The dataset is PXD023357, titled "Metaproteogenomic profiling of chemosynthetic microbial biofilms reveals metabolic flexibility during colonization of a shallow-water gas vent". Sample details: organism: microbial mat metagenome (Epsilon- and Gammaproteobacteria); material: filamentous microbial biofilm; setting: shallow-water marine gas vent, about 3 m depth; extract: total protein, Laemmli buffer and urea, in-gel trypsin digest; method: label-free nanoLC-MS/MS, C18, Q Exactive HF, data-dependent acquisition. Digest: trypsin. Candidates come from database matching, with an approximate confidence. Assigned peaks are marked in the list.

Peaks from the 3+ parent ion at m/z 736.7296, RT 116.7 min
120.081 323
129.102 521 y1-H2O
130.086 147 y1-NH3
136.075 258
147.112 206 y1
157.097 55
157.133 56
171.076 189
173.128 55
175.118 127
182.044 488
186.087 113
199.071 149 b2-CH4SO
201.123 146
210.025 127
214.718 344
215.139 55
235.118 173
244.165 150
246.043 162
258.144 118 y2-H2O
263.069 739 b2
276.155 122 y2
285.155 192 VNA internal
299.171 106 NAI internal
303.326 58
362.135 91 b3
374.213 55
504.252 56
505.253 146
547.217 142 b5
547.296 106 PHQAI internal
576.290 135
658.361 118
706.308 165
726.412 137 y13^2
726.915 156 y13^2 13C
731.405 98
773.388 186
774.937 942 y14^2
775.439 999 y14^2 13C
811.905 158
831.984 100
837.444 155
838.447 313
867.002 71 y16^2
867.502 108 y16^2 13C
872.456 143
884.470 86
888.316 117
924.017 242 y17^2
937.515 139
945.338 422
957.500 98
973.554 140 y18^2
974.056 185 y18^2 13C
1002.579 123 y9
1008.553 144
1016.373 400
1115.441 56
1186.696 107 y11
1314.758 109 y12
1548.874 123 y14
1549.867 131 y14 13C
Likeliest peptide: DM(ox)VNAIPHQAIKDGLLTVEK
Estimated probability: 99%
Modifications: oxidation on M2; Chemical formula: C96H162N26O31S; Calculated mass: 2207.1620 Da; Precursor mass error: +2.2 ppm; Matched intensity: 50%; Cleavages seen: 11 of 19; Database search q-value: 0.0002; Stretches of unproven order: D1-M2, A10-I11, K12-V18